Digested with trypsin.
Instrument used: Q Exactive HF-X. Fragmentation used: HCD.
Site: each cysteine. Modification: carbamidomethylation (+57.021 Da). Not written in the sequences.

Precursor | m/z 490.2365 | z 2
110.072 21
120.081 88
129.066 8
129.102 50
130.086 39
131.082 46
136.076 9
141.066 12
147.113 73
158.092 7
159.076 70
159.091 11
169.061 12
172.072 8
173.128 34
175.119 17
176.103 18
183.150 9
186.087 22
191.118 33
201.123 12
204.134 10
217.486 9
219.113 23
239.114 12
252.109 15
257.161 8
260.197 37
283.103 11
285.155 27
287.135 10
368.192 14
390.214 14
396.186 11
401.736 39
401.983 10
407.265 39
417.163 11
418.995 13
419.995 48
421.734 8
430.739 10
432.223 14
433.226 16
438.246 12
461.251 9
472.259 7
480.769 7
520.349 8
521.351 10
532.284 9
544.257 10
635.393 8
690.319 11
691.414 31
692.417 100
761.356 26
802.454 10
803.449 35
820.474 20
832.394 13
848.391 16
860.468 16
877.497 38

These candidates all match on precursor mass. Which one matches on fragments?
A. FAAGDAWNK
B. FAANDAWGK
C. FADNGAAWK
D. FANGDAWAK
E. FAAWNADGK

Selected: B, FAANDAWGK. Per candidate, the matched b and y ions number 5 for A, 8 for B, 5 for C, 4 for D and 6 for E.

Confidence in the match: confident, 99%
Fragment ions:
120.081  Imm-F
129.102  y1-H2O
130.086  y1-NH3
147.113  y1
159.091  Imm-W
191.118  a2
204.134  y2
219.113  b2
390.214  y3
461.251  y4
690.319  y6
761.356  y7
832.394  y8
Likely co-fragmented peptide: TGQGNIFIK (2+, m/z 489.27): b2 159.076, y2 260.197, b3 287.135, y3 407.265, y4 520.349, y6 691.414